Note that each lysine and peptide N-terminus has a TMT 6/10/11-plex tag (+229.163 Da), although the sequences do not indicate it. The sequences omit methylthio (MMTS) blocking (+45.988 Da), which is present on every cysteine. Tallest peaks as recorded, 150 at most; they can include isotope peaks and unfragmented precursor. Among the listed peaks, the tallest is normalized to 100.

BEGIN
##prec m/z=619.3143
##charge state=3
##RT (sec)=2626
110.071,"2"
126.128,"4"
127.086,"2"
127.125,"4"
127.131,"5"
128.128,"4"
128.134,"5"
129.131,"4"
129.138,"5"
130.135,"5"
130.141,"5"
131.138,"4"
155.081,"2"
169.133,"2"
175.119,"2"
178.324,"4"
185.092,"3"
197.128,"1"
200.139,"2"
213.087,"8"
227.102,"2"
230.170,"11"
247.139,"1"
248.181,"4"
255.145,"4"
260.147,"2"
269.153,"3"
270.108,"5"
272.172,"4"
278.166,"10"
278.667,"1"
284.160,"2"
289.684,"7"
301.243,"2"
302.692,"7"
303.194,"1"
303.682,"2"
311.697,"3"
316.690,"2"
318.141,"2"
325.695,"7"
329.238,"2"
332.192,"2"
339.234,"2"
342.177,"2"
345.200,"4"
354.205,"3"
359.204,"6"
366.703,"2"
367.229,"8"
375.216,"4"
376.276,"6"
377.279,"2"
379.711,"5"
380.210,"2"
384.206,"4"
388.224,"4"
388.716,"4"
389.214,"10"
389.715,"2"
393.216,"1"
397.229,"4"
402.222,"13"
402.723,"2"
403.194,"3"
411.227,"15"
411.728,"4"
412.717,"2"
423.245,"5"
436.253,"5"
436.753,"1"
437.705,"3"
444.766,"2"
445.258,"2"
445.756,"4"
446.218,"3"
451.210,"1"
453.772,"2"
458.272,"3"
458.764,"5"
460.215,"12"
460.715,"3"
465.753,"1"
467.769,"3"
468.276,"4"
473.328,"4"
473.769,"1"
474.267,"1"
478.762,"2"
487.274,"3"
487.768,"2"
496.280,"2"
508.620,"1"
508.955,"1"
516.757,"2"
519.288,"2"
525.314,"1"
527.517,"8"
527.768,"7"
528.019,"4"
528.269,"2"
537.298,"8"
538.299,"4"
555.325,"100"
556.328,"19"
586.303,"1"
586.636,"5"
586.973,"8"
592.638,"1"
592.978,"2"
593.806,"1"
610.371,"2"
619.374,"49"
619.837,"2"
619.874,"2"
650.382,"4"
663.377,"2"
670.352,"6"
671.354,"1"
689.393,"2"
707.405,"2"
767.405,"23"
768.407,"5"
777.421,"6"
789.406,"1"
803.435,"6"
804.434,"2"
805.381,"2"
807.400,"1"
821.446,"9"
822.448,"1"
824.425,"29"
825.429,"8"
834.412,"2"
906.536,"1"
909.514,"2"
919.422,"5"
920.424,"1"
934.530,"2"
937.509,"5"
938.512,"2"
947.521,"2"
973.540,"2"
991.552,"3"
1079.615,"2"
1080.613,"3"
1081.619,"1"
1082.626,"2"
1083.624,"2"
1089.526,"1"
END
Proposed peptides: {"HTS[+79.9663]LGNLGPDPVSPR": "95%"}
Modifications: phosphorylation on S3
Protein: Bestrophin-3 (Best3, Q6H1V1)
Location: 590-604
Taxon: Mus musculus
Precursor neutral mass: 1854.921 Da
Order not fixed by the main ion series: L4-G5
Marked peaks: 555.325 = y5, 824.425 = y8, 767.405 = y7, 556.328 = y5 M+1, 411.227 = b6-H3PO4 2+, 460.215 = b6 2+, 230.170 = intact tag, 278.166 = y5 2+, 821.446 = b6-H3PO4, 537.298 = b3-H3PO4, 825.429 = y8 M+1, 213.087 = internal-PD, 367.229 = b1, 325.695 = b4-H3PO4 2+, 359.204 = y3, 670.352 = y6, 937.509 = y9, 768.407 = y7 M+1, 127.131 = reporter, 130.141 = reporter, 128.134 = reporter, 130.135 = reporter, 270.108 = internal-GPD, 129.138 = reporter, 919.422 = b6, 131.138 = reporter, 384.206 = y7 2+, 126.128 = reporter, 129.131 = reporter, 650.382 = b4-H3PO4, 128.128 = reporter, 255.145 = y2-NH3, 411.728 = b6-H3PO4 2+ M+1, 468.276 = b2, 272.172 = y2, 538.299 = b3-H3PO4 M+1, 127.125 = reporter, 458.272 = y4, 185.092 = internal-SP, 467.769 = b7-H3PO4 2+, 354.205 = b5-H3PO4 2+, 269.153 = b3-H3PO4 2+, 991.552 = b8-H3PO4, 403.194 = b5 2+, 460.715 = b6 2+ M+1, 342.177 = y3-NH3, 175.119 = y1, 805.381 = b5, 707.405 = b5-H3PO4, 127.086 = internal-GP-CO, 516.757 = b7 2+, 496.280 = b8-H3PO4 2+, 339.234 = a1, 110.071 = immonium H, 169.133 = internal-PV-CO, 934.530 = b7-H3PO4, 284.160 = internal-PVS, 412.717 = y8 2+, 318.141 = b3 2+, 938.512 = y9 M+1, 155.081 = internal-GP, 822.448 = b6-H3PO4 M+1, 1089.526 = b8, 671.354 = y6 M+1, 920.424 = b6 M+1, 807.400 = y8-NH3, 278.667 = y5 2+ M+1, 451.210 = b6-H2O 2+, 197.128 = internal-PV

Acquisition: Sample organism: Mus musculus. Sample conditions: strain: C57BL/6J; material: quadriceps muscle; extract: TiO2 phosphopeptide enrichment (acetyl-lysine flow-through); sex: male; mixed groups: young, aged, aged + Corylin, pooled reference. Cleaved with trypsin. The peptides were measured on Orbitrap Fusion Lumos.